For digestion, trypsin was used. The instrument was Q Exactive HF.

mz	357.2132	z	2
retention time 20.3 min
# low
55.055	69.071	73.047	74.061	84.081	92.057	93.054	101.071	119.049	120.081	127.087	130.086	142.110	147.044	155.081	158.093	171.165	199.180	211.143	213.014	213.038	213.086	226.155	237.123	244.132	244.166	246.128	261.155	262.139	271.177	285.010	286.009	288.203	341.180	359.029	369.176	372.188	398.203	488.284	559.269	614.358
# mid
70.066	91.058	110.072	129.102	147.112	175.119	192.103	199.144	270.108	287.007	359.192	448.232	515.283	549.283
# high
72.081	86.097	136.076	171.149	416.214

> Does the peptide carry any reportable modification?
Nope.

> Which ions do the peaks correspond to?
147.112 [y1+ +K]; 262.139 [y2+ +D]; 359.192 [y3+ +P]; 416.214 [y4+ +G]; 515.283 [y5+ +V]; 199.144 [b2+ +VV]; 129.102 [y1-H2O+]; 130.086 [y1-NH3+]; 244.132 [y2-H2O+]; 341.180 [y3-H2O+]; 398.203 [y4-H2O+]; 171.149 [a2+]; 127.087 [int(GP-CO)]; 155.081 [int(GP)]; 213.086 [int(PD)]; 270.108 [int(GPD)]; 369.176 [int(VGPD)]; 70.066 [P immonium]; 72.081 [V immonium]; 84.081 [K-NH3 immonium]

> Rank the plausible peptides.
VVVGPDK, 99%